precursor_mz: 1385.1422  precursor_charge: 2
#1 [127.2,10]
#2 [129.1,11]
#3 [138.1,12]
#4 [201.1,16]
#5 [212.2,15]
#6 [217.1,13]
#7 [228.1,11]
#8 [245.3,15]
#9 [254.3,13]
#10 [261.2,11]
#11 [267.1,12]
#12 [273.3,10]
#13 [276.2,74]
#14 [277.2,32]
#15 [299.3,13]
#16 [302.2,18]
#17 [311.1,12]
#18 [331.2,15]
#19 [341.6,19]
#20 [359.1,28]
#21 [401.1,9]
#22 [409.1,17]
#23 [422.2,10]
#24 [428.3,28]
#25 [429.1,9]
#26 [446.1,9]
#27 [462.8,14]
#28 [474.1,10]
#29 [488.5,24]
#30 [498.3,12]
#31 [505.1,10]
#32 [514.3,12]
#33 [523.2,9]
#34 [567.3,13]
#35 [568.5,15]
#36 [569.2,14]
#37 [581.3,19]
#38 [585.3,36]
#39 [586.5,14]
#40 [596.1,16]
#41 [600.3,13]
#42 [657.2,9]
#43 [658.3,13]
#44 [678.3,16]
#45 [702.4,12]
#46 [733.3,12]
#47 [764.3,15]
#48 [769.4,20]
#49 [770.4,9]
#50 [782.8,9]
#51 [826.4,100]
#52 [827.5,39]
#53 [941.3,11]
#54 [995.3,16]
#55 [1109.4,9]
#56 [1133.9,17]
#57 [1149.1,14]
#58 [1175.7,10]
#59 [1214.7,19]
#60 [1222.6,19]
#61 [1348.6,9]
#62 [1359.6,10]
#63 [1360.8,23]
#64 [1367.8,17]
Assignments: {"y2 +TR": 276.2, "y5 +PPD": 585.3, "y7 +PS": 769.4, "y8 +G": 826.4, "y13": 1359.6, "y24++": 1149.1, "b3 +GGP": 212.2, "b4 +F": 359.1, "b7 +NPS": 657.2, "y5-H2O": 567.3, "a4": 331.2, "y5 M+1": 586.5, "y7 M+1": 770.4, "y8 M+1": 827.5}
Assignment: GGPFNPSSGGPLPASSPSSFDGPSPPDTR - 90%
Precursor error: +0.7 ppm
Bonds covered: 9 of 28
Protein match: SH3 and multiple ankyrin repeat domains protein 1 (Shank1, Q9WV48)
Location: 959-987
Observed mass: 2768.270 Da

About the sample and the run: The biological material was derived from Rattus norvegicus. Recorded for this sample: material: cortical neuron lysate; time: 7 days in vitro; extract: GST-14-3-3 epsilon pull-down. The enzyme used for digestion was trypsin. The mass spectrometer was Orbitrap Fusion. Fragments were measured at unit resolution, so match them within 0.5 m/z.